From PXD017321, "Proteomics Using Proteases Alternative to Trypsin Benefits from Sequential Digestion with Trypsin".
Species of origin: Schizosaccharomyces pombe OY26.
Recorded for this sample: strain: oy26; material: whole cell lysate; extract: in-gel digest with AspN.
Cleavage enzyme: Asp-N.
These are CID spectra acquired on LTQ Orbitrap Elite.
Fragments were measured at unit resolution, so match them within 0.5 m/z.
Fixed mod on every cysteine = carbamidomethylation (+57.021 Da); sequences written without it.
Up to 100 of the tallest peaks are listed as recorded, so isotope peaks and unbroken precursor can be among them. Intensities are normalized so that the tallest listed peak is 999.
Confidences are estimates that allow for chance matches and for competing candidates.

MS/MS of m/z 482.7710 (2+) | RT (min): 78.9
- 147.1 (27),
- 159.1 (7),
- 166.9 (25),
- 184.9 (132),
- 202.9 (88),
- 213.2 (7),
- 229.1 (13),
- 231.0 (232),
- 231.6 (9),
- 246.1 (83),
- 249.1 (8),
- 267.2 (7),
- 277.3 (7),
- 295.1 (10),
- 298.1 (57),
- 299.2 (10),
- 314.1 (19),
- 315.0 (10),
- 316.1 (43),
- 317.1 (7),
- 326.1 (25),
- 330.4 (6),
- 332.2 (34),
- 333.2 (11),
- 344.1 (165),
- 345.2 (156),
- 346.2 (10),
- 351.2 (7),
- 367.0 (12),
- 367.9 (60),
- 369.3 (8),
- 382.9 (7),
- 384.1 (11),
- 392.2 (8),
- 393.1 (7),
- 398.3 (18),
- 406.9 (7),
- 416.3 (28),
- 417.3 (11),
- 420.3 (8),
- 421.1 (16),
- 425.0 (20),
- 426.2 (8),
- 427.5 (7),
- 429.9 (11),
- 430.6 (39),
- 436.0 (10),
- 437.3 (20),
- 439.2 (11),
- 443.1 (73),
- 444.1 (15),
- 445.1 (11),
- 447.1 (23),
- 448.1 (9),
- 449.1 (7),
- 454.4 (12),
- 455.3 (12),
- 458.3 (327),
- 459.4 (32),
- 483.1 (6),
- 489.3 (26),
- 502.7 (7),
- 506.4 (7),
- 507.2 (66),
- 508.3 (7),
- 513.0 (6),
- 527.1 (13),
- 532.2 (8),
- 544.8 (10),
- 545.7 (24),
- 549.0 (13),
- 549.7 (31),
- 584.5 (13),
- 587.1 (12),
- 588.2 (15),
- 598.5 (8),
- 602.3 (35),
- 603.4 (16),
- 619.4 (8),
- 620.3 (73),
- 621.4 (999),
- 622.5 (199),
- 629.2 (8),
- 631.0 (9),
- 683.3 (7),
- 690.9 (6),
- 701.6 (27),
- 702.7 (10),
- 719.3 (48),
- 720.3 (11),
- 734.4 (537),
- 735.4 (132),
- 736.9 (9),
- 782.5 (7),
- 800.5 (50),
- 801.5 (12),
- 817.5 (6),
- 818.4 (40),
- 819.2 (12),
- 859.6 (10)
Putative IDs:
1. DDLYIVVK 99%
PTMs: none
Molecular formula: C45H73N9O14
Error: -0.3 ppm
Matched intensity: 76%
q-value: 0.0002
From protein: Probable cytochrome b5 2 (oca8, Q9USM6)
Species: Schizosaccharomyces pombe
Precursor neutral mass: 963.527 Da
Order taken from the database: none
Peak annotations: {"147.1": "y1", "202.9": "a2", "231.0": "b2", "246.1": "y2", "316.1": "a3", "326.1": "b3-H2O", "344.1": "b3", "345.2": "y3", "367.9": "y6 2+", "458.3": "y4", "459.4": "y4 isotope", "489.3": "b4-H2O", "507.2": "b4", "508.3": "b4 isotope", "602.3": "b5-H2O", "603.4": "b5-H2O isotope", "620.3": "b5", "621.4": "y5", "622.5": "y5 isotope", "719.3": "b6", "720.3": "b6 isotope", "734.4": "y6", "735.4": "y6 isotope", "800.5": "b7-H2O", "801.5": "b7-H2O isotope", "818.4": "b7", "819.2": "b7 isotope"}